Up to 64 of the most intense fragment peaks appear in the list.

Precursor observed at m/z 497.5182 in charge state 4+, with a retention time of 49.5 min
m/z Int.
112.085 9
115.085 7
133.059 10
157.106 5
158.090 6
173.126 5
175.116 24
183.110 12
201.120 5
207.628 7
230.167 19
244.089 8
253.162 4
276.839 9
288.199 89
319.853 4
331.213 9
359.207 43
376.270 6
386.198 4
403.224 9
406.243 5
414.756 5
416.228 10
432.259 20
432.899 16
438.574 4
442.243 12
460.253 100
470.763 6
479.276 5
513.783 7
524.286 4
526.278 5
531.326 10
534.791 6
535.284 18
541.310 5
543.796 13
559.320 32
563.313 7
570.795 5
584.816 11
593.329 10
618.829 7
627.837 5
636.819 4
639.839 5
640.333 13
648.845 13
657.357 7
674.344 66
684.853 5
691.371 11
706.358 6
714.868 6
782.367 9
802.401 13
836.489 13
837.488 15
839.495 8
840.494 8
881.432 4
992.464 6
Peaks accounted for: y1 +R at 175.12, y2 +L at 288.20, y3 +D at 403.22, y6++ +LRR at 414.76, y6+++ at 276.84, y7++ +E at 479.28, y7+++ at 319.85, y8++ +E at 543.80, y9++ +V at 593.33, y10++ +Q at 657.36, y10+++ at 438.57, b1 +(+229.16)-E at 359.21, b2 +T at 460.25, b3 +V at 559.32, b4 +D at 674.34, b5 +Q at 802.40, b10++ at 714.87, y1-H2O at 157.11, y1-NH3 at 158.09, y3-NH3 at 386.20, y6-NH3++ at 406.24, y7-NH3++ at 470.76, y8-H2O++ at 534.79, y8-NH3++ at 535.28, y9-NH3++ at 584.82, y10-NH3++ at 648.85, b2-H2O at 442.24, b3-H2O at 541.31, b10-NH3++ at 706.36, a1 at 331.21, a2 at 432.26, a3 at 531.33, TV-CO internal at 173.13, TV-H2O internal at 183.11, TV internal at 201.12, DQ internal at 244.09, imm(R-NH3) at 112.09, whole tag at 230.17
Peptide call: (+229.16)-ETVDQVEELRRDLR, probability 99%
Molecular formula: C80[13C]4H144N25[15N]O29; Cleavages seen: 12 of 13; Species: Mus musculus; Precursor neutral mass: 1986.044 Da; Residues whose order the peaks leave open: L9-R10

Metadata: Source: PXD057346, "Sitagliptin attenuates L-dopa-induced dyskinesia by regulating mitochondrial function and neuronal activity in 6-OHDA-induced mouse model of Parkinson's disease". The sample was sourced from Mus musculus. Sample details: run type: fraction series; material: striatum; mixed conditions: vehicle + L-dopa and sitagliptin + L-dopa; fraction: fraction 01. Enzymatic digestion was performed using trypsin. The peptide ions were fragmented by HCD; the mass spectrometer was Orbitrap Exploris 240.